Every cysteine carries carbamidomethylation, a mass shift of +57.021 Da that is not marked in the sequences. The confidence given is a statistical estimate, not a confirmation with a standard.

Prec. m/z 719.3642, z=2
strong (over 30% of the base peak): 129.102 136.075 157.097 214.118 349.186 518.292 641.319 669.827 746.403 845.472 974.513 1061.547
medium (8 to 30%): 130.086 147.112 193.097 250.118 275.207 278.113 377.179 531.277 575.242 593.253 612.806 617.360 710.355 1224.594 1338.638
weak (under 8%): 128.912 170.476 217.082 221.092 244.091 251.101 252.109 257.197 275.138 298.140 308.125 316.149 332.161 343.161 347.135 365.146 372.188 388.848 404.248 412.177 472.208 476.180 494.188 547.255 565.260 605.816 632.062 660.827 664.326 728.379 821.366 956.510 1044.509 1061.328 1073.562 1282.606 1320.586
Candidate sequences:
  VGGYSEVEVNEKK, probability 0.99
Formula: C62H100N16O23; Theoretical neutral mass: 1436.7147 Da; Matched intensity: 89%; Backbone bonds with an ion: 12 of 12; Protein match: Heat shock protein 60 (TRIADDRAFT_54071, B3RR11); Position in protein: 407-419; Neutral mass: 1436.714 Da; Order not shown by the fragments: none
Explained peaks: 147.112 [y1], 275.207 [y2], 404.248 [y3], 518.292 [y4], 617.360 [y5], 746.403 [y6], 845.472 [y7], 974.513 [y8], 1061.547 [y9], 531.277 [y9^2+], 612.806 [y10^2+], 641.319 [y11^2+], 1338.638 [y12], 669.827 [y12^2+], 157.097 [b2], 214.118 [b3], 377.179 [b4], 593.253 [b6], 821.366 [b8], 130.086 [y1-17], 257.197 [y2-18], 956.510 [y8-18], 1044.509 [y9-17], 660.827 [y12-18^2+], 575.242 [b6-18], 129.102 [a2], 349.186 [a4], 565.260 [a6], 710.355 [p-18^2+], 193.097 [GY-28 internal], 217.082 [SE internal], 221.092 [GY internal], 244.091 [NE internal], 251.101 [YS internal], 278.113 [GGY internal], 298.140 [SEV-18 internal], 308.125 [GYS internal], 316.149 [SEV internal], 343.161 [EVN internal], 365.146 [GGYS internal], 372.188 [NEK internal], 136.075 [Imm-Y]

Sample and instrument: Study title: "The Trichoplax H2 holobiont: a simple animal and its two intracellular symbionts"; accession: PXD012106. The analysed material came from Trichoplax sp. H2. The sample: material: whole animals. Digestion enzyme: trypsin. Instrument and fragmentation method: Q Exactive, HCD.